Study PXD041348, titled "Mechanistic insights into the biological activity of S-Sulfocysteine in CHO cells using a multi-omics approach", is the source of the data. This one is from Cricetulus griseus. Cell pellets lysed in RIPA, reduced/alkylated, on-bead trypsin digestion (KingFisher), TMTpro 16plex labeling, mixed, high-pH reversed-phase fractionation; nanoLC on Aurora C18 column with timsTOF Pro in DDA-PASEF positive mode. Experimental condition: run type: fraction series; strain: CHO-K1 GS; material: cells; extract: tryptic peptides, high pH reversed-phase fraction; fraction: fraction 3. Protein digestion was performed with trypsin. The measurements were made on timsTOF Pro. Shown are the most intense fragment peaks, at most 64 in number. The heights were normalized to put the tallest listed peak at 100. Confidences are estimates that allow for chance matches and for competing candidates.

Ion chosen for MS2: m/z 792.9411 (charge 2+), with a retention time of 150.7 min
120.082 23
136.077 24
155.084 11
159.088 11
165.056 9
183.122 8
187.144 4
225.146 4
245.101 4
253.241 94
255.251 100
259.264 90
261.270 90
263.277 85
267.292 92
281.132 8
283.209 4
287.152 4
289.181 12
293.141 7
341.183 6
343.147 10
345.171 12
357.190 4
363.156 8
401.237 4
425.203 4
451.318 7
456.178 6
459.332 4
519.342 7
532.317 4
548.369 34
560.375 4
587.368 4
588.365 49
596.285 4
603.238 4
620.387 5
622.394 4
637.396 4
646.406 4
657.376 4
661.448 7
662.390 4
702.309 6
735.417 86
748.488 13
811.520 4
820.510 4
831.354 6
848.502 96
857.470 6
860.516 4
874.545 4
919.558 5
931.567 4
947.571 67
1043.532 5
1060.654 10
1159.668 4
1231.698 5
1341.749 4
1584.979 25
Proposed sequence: [+304.2071]-TITDIVLNGTAY 0.98
Modifications: a TMTpro tag on the N-terminus
Monoisotopic mass: 1583.8731 Da
Precursor mass error: -3.5 ppm
Share of listed intensity explained: 24%
Bond coverage: 7 of 11
Termini: one end was not made by the enzyme
Assignments:
120.082 23 unknown
136.077 24 Imm-Y
155.084 11 unknown
159.088 11 unknown
165.056 9 unknown
183.122 8 unknown
187.144 4 unknown
225.146 4 unknown
245.101 4 unknown
253.241 94 unknown
255.251 100 unknown
259.264 90 unknown
261.270 90 unknown
263.277 85 unknown
267.292 92 unknown
281.132 8 unknown
283.209 4 unknown
287.152 4 unknown
289.181 12 unknown
293.141 7 unknown
341.183 6 unknown
343.147 10 unknown
345.171 12 unknown
357.190 4 unknown
363.156 8 unknown
401.237 4 unknown
425.203 4 unknown
451.318 7 unknown
456.178 6 unknown
459.332 4 unknown
519.342 7 b2
532.317 4 unknown
548.369 34 unknown
560.375 4 unknown
587.368 4 unknown
588.365 49 unknown
596.285 4 unknown
603.238 4 unknown
620.387 5 b3
622.394 4 unknown
637.396 4 unknown
646.406 4 unknown
657.376 4 unknown
661.448 7 unknown
662.390 4 unknown
702.309 6 unknown
735.417 86 b4
748.488 13 unknown
811.520 4 unknown
820.510 4 a5
831.354 6 unknown
848.502 96 b5
857.470 6 unknown
860.516 4 unknown
874.545 4 unknown
919.558 5 unknown
931.567 4 unknown
947.571 67 b6
1043.532 5 unknown
1060.654 10 b7
1159.668 4 unknown
1231.698 5 b9
1341.749 4 unknown
1584.979 25 unknown